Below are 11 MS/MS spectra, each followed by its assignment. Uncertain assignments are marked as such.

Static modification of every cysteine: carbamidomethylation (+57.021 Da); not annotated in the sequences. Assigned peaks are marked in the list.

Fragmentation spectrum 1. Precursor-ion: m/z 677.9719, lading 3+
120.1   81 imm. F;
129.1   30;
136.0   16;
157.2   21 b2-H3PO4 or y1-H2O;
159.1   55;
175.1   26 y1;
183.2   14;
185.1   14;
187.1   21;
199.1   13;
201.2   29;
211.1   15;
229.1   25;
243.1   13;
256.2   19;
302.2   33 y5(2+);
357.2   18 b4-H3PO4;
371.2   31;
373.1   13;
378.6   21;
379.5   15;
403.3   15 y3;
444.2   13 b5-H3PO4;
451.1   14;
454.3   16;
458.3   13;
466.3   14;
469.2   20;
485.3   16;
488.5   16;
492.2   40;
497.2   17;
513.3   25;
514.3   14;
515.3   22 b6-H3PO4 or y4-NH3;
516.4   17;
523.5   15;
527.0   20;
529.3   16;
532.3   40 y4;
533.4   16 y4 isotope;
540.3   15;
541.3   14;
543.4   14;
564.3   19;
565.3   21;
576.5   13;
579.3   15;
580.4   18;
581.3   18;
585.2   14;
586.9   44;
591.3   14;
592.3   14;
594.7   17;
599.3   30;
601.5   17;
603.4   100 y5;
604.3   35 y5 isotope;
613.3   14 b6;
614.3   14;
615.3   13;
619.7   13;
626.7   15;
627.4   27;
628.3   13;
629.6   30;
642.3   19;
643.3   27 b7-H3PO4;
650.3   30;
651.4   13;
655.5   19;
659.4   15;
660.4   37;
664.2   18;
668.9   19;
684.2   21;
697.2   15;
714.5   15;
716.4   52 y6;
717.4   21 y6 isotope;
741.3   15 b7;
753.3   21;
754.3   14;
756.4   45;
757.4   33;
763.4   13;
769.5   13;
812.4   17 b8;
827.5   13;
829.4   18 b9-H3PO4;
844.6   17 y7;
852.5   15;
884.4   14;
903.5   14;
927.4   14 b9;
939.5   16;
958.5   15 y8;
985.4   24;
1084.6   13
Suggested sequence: S(ph)SLSSAQADFNQLAELDR (confidence 0.55) / SS(ph)LSSAQADFNQLAELDR (confidence 0.35) / SSLS(ph)SAQADFNQLAELDR (confidence 0.10)
Too few site-determining ions to place the modification firmly.
Precursor neutral mass: 2030.894 Da

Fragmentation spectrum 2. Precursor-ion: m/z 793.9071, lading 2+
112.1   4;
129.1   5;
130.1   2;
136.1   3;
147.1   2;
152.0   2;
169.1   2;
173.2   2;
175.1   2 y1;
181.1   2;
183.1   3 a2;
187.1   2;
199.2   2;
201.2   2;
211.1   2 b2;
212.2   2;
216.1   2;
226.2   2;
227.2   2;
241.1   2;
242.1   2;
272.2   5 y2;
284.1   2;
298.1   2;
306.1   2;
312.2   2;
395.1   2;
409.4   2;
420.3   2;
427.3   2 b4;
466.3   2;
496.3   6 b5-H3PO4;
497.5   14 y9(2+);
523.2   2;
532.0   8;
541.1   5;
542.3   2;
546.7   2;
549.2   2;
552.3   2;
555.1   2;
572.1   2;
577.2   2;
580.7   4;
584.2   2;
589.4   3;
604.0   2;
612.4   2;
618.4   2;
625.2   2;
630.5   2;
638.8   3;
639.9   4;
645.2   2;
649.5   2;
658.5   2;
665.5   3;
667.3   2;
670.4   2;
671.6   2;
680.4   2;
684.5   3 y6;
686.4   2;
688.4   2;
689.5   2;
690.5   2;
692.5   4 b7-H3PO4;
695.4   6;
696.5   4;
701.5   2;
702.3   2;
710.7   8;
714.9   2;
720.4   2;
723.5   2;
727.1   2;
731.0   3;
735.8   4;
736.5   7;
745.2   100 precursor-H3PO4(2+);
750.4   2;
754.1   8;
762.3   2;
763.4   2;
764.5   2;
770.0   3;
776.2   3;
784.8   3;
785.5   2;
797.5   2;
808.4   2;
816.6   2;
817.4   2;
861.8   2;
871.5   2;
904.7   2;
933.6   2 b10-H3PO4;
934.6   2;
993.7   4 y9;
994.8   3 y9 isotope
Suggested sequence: PITDS(ph)PVLGAQRPR (confidence 0.90)
Theoretical neutral mass: 1585.7978 Da | Backbone bonds with an ion: 6 of 13 | Precursor neutral mass: 1585.800 Da

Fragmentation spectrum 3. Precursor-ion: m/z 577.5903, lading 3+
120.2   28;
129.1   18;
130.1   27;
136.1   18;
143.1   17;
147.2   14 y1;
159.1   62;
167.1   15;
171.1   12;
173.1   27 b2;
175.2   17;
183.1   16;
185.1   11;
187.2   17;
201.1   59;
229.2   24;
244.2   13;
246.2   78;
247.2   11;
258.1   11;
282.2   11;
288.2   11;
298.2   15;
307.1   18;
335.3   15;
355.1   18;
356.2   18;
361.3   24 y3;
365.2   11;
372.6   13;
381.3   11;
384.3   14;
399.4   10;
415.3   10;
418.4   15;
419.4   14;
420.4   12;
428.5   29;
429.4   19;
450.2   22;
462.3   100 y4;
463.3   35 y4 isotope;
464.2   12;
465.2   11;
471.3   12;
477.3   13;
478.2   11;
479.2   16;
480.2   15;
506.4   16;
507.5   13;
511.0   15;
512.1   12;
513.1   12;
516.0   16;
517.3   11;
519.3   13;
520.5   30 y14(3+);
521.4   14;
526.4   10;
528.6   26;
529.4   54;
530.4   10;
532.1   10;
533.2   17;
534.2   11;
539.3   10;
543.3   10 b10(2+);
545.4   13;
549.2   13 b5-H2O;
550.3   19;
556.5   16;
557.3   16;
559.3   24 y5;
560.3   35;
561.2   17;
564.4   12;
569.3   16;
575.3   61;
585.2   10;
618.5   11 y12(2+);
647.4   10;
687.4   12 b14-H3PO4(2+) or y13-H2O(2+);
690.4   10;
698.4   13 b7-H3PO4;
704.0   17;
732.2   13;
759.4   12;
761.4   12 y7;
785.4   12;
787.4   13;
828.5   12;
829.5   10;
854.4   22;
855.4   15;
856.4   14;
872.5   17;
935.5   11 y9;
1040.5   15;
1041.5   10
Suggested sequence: TAS(ph)RADNSSDSPTTLK (confidence 0.35) / TASRADNS(ph)SDSPTTLK (confidence 0.25) / TASRADNSS(ph)DSPTTLK (confidence 0.20) / T(ph)ASRADNSSDSPTTLK (confidence 0.15)
Too few site-determining ions to place the modification firmly.
Precursor neutral mass: 1729.749 Da

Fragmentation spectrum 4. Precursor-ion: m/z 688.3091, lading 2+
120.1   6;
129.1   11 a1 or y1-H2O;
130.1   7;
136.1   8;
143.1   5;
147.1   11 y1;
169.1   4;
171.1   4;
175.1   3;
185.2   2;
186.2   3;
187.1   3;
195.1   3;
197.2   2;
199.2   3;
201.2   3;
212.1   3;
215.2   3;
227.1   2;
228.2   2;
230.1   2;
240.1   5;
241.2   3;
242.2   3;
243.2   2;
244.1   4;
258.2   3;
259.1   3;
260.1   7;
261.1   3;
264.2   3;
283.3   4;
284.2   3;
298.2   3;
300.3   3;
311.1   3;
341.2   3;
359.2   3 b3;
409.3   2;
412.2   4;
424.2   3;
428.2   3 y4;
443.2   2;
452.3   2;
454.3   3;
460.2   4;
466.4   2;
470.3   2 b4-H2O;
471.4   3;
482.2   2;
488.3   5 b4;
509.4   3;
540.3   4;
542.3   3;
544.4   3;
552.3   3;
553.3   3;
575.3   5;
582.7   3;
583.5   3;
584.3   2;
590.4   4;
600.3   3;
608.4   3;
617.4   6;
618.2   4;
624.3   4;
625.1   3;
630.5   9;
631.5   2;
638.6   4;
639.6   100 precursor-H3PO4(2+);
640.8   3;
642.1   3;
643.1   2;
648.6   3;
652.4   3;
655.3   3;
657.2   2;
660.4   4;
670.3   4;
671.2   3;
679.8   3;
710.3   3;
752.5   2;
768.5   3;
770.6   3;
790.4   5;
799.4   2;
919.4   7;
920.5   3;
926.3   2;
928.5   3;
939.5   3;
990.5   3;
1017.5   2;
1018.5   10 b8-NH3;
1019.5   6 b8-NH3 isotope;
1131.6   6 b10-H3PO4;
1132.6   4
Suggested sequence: RDSERS(ph)HSPPK (confidence 0.70) / RDSERSHS(ph)PPK (confidence 0.20) / RDS(ph)ERSHSPPK (confidence 0.05)
Too few site-determining ions to place the modification firmly.
Precursor neutral mass: 1374.604 Da

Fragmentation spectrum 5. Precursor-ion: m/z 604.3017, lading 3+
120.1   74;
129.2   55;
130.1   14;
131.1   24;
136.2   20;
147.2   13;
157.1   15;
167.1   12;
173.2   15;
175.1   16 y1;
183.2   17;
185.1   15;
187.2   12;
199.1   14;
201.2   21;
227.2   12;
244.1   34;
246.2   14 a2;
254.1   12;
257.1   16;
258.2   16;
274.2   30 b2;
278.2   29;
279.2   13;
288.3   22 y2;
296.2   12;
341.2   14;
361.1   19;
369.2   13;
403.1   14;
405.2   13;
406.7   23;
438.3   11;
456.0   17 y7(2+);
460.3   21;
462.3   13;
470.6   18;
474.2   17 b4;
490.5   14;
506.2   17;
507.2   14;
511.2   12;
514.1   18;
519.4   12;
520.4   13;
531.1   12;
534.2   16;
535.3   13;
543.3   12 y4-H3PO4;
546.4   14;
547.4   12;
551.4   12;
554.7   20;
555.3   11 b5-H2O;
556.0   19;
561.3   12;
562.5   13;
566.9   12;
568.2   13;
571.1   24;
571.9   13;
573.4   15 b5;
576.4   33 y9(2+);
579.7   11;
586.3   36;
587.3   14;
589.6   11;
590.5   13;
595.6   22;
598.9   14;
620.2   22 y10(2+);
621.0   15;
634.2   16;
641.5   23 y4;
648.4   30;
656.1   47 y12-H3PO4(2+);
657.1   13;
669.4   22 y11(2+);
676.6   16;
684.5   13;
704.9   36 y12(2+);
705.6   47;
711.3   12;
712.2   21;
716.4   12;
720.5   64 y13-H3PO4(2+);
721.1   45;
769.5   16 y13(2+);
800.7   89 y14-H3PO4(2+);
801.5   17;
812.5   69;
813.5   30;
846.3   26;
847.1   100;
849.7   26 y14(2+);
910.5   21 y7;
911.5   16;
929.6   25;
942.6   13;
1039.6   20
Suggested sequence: ICEAVSLKPTAWS(ph)LR (confidence 0.90) / ICEAVSLKPT(ph)AWSLR (confidence 0.10)
Too few site-determining ions to place the modification firmly.
Theoretical neutral mass: 1809.8849 Da | Backbone bonds with an ion: 10 of 14 | Precursor neutral mass: 1809.883 Da

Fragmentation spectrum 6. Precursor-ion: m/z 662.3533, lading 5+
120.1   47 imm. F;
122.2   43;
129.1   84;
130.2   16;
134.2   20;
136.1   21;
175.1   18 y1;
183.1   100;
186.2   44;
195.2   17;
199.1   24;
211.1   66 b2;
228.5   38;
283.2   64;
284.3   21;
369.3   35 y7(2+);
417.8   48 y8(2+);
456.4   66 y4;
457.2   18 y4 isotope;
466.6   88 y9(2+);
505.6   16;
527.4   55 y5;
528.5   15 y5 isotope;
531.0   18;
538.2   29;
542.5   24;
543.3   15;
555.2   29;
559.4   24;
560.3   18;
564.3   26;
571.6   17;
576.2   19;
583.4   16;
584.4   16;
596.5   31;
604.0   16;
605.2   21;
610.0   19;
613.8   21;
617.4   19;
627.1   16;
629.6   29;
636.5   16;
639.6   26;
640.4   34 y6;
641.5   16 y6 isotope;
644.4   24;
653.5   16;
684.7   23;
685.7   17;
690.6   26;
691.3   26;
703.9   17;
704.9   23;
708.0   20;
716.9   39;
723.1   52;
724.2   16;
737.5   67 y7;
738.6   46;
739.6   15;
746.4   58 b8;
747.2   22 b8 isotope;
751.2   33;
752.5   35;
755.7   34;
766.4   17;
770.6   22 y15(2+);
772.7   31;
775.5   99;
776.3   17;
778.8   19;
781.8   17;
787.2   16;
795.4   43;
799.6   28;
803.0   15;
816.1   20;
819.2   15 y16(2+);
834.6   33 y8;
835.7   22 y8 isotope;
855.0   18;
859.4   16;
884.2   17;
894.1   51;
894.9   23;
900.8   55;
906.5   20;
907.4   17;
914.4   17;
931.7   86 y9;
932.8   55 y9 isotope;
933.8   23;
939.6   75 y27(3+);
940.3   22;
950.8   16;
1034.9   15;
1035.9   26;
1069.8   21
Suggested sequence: LPPGKPGVGDVSRPFS(ph)PPIHSSSPPPIAPLAR (confidence 0.80) / LPPGKPGVGDVS(ph)RPFSPPIHSSSPPPIAPLAR (confidence 0.15)
Too few site-determining ions to place the modification firmly.
Precursor neutral mass: 3306.730 Da

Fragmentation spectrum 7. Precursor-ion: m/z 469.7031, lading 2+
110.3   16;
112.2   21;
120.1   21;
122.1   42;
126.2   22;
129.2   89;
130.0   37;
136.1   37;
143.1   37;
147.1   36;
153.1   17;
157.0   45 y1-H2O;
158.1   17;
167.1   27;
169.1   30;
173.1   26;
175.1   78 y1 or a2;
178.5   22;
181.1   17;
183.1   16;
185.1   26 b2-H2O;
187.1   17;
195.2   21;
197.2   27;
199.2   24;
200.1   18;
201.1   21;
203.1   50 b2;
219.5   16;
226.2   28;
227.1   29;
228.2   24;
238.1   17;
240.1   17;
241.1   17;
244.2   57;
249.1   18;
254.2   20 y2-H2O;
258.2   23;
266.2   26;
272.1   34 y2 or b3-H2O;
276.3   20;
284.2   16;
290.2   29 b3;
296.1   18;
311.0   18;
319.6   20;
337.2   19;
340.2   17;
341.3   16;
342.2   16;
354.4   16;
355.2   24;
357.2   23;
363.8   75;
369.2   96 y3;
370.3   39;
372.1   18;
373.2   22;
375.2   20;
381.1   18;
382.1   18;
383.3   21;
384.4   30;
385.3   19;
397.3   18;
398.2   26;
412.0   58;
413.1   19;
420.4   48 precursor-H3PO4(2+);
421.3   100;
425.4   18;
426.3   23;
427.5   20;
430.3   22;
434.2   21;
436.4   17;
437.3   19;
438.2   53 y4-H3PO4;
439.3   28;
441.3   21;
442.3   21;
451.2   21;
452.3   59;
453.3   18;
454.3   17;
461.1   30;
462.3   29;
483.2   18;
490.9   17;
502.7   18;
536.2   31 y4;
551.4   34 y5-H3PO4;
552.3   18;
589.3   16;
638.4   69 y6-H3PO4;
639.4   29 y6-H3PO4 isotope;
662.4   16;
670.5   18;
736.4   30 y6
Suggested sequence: SDSLS(ph)PPR (confidence 0.99)
Theoretical neutral mass: 937.3906 Da | Backbone bonds with an ion: 4 of 7 | Precursor neutral mass: 937.392 Da

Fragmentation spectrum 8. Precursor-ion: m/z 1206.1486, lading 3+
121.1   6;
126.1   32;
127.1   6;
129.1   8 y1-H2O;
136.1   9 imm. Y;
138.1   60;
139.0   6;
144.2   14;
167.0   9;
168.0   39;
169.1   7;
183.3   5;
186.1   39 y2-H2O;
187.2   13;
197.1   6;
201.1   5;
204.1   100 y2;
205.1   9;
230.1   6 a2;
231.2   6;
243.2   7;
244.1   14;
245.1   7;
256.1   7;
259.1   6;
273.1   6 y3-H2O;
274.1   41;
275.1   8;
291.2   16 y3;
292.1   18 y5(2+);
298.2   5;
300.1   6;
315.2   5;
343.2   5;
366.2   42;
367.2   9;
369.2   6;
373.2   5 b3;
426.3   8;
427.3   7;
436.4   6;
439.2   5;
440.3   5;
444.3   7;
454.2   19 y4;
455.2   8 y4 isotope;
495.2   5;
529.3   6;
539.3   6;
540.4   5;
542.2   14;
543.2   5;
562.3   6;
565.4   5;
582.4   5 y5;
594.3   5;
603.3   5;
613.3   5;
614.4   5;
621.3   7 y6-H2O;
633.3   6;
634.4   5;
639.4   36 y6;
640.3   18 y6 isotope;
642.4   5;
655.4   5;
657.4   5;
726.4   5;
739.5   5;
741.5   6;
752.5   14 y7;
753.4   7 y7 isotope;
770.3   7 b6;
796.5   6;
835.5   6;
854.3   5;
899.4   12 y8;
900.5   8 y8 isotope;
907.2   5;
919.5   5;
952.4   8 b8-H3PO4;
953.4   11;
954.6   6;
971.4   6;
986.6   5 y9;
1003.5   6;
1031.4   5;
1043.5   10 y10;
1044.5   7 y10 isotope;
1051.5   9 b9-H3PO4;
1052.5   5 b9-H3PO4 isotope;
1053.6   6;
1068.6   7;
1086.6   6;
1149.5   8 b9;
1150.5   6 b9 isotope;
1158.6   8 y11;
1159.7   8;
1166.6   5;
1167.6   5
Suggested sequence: KEDS(ph)DDS(ph)LVDYGEGVNGQFNEDGSFIGQYSGK (confidence 0.85) / KEDS(ph)DDSLVDY(ph)GEGVNGQFNEDGSFIGQYSGK (confidence 0.10)
Too few site-determining ions to place the modification firmly.
Theoretical neutral mass: 3615.4240 Da | Backbone bonds with an ion: 13 of 31 | Precursor neutral mass: 3615.424 Da

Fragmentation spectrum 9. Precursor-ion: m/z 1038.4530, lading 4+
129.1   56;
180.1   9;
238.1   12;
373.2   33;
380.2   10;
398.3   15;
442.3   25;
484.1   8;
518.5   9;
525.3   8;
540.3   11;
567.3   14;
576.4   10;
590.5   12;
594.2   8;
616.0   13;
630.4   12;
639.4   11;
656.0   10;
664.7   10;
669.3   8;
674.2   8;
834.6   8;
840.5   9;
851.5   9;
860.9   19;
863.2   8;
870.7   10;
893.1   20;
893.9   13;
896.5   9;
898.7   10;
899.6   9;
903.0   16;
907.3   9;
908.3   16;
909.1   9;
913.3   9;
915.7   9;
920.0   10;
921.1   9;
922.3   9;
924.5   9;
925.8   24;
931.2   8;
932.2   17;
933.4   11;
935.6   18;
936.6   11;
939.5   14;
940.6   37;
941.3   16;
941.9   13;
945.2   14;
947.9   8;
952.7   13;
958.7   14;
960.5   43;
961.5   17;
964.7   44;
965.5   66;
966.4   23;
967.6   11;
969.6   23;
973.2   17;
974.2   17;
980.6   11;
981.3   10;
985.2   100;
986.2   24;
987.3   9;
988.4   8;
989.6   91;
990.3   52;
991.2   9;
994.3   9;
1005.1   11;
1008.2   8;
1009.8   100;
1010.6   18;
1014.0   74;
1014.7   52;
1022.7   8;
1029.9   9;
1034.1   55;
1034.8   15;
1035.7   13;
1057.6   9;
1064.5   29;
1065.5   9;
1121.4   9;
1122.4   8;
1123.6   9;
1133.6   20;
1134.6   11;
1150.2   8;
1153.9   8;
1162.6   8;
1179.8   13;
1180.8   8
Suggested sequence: unidentified
Precursor neutral mass: 4149.783 Da

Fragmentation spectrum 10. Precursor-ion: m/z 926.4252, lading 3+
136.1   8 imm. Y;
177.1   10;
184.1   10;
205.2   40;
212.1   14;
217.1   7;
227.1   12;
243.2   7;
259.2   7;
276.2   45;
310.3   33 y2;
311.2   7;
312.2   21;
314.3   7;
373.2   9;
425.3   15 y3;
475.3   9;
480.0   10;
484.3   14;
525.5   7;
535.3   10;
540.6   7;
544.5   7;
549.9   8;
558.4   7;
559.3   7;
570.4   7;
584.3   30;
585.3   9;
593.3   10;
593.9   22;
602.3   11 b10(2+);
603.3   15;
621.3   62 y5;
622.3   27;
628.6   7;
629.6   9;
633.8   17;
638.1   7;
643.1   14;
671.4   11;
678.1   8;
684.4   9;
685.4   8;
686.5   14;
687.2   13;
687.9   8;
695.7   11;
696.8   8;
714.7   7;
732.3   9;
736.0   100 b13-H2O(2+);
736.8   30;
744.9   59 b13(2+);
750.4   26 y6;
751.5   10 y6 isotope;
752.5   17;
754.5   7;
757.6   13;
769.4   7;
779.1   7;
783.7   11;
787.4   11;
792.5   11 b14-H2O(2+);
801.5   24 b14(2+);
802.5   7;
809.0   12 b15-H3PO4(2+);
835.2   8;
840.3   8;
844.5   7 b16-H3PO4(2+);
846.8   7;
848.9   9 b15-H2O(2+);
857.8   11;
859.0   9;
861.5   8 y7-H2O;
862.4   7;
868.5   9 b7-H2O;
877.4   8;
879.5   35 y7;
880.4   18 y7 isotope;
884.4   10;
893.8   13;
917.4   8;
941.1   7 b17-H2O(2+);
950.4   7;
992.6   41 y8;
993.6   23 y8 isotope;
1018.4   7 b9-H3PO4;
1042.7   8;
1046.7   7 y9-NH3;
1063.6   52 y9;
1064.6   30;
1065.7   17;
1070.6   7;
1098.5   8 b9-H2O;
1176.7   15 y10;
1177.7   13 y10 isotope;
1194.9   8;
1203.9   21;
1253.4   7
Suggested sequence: EHS(ph)SEHVTESVADLLALEEPVDYK (confidence 0.65) / EHSS(ph)EHVTESVADLLALEEPVDYK (confidence 0.30)
Too few site-determining ions to place the modification firmly.
Precursor neutral mass: 2776.254 Da

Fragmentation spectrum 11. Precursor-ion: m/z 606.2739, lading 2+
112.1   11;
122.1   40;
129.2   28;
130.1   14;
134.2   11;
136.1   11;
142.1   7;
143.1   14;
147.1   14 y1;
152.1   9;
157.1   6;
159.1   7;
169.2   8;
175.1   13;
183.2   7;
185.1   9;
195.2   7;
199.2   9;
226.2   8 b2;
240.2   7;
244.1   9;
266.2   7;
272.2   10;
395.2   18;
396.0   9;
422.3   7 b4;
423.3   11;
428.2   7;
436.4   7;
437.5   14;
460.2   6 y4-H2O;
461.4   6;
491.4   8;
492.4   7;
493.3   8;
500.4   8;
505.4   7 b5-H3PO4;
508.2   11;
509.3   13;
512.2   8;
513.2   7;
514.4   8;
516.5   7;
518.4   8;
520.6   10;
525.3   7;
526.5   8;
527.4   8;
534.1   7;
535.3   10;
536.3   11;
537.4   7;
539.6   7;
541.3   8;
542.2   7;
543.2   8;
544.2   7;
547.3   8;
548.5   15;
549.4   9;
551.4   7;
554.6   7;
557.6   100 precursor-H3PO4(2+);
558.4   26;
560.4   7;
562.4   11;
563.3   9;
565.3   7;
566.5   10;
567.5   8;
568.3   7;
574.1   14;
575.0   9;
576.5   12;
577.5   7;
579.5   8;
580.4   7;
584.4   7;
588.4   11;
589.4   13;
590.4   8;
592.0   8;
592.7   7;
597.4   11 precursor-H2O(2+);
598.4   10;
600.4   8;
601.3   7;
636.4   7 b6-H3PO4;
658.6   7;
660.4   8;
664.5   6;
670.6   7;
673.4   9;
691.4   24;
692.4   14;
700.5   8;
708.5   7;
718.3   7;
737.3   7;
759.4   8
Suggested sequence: QPPVT(ph)METTK (confidence 0.35) / QPPVTMETT(ph)K (confidence 0.10) / KHEIS(ph)NEFK (confidence 0.10) / QPPVTMET(ph)TK (confidence 0.05)
Precursor neutral mass: 1210.533 Da

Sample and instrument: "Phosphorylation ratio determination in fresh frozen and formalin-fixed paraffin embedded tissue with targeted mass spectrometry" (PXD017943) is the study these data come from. Organism(s): Homo sapiens. MS instrument: Orbitrap Fusion Lumos. Fragment tolerance: 0.5 m/z.